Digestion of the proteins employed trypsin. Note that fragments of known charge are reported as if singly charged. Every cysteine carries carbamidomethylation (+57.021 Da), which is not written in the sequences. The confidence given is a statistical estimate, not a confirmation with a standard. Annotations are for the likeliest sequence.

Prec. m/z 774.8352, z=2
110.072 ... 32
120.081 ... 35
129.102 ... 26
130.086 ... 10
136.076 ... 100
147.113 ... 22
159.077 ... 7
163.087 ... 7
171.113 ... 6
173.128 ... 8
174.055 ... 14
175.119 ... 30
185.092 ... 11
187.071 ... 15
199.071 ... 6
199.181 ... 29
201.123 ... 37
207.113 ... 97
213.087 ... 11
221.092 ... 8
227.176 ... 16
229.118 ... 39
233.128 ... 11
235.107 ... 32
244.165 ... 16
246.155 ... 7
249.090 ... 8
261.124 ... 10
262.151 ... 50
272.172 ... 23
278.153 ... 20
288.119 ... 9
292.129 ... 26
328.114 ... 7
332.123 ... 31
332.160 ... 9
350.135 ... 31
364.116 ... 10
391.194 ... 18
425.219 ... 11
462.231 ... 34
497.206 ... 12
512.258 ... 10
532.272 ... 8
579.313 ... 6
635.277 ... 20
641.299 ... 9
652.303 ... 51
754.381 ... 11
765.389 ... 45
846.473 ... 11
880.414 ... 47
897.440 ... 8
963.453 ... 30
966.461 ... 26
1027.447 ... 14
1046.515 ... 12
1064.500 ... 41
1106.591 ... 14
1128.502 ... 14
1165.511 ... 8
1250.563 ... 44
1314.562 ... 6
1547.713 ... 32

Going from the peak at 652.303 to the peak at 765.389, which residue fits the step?
Difference 113.086, in line with leucine or isoleucine (L/I) (residue mass 113.084).

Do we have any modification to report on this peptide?
Reportable modification: yes; oxidation on M6 and oxidation to kynurenine on W9.

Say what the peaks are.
{"y1": 175.119, "y2": 262.151, "y3": 391.194, "y4": 462.231, "y5": 652.303, "y6": 765.389, "y7": 880.414, "y8": 1027.447, "y9": 1128.502, "y11": 1314.562, "b2": 235.107, "b3": 292.129, "y5-NH3": 635.277, "y8-CH4SO": 963.453, "y9-CH4SO": 1064.500, "y11-CH4SO": 1250.563, "a2": 207.113, "int GE-CO": 159.077, "int GE": 187.071, "int DL-CO": 201.123, "int YG": 221.092, "int DL": 229.118, "int TM(ox)": 249.090, "int GET": 288.119, "int YGE-H2O": 332.123, "int YGE": 350.135, "int TM(ox)D": 364.116, "Imm-Y": 136.076}

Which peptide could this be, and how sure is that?
AYGETM(ox)DLW(kyn)AESR - probable

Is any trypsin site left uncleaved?
Missed cleavages: none.

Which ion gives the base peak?
m/z 136.076 is assigned as Imm-Y, that is, the immonium ion of tyrosine.